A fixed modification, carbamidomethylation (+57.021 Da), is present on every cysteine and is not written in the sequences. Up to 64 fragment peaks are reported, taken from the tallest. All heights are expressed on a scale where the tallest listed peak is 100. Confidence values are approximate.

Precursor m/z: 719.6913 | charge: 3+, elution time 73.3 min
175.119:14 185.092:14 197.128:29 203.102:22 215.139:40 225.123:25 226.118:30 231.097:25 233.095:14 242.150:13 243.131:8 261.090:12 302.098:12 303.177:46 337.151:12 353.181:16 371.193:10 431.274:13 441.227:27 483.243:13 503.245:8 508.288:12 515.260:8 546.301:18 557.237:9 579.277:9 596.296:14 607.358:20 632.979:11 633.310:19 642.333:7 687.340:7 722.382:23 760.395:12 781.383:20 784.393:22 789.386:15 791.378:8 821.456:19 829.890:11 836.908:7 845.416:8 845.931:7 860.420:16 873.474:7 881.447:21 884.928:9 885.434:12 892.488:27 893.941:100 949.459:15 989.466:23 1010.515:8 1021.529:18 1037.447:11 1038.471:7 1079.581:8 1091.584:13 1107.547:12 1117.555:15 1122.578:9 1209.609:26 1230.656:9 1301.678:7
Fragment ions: 431.274 y3 | 546.301 y4 | 789.386 y7 | 860.420 y8 | 989.466 y9 | 1117.555 y10 | 1230.656 y11 | 1301.678 y12 | 781.383 y14^2+ | 845.416 y15^2+ | 893.941 y16^2+ | 243.131 b2 | 371.193 b3 | 596.296 b5 | 642.333 y12-H2O^2+ | 836.908 y15-NH3^2+ | 884.928 y16-H2O^2+ | 885.434 y16-NH3^2+ | 949.459 y17-NH3^2+ | 225.123 b2-H2O | 353.181 b3-H2O | 579.277 b5-NH3 | 215.139 a2 | 557.237 internal PQMEA
Ranked matches:
1. ELQPQMEALKEAAGDDRQK, 0.99
Formula: C89H149N27O33S
Monoisotopic mass: 2156.0532 Da
Error: -0.5 ppm
Stretches of unproven order: E1-L2, M6-E7, A13-D15, R17-K19
Apparently also in the isolation window: TESTEAVDVGLYR, charge 2, m/z 720.35; its peaks: 175.119 y1 | 231.097 b2 | 508.288 y4 | 607.358 y5 | 722.382 y6 | 821.456 y7 | 892.488 y8 | 1021.529 y9 | 1122.578 y10 | 1209.609 y11

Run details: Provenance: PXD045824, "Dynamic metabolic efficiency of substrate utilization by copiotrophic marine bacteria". The study's record names Alteromonas macleodii and Ruegeria pomeroyi DSS-3. Experimental condition: strain: DSS-3; material: cells; medium: acetate. Digestion protease: trypsin. Recorded on Orbitrap Fusion.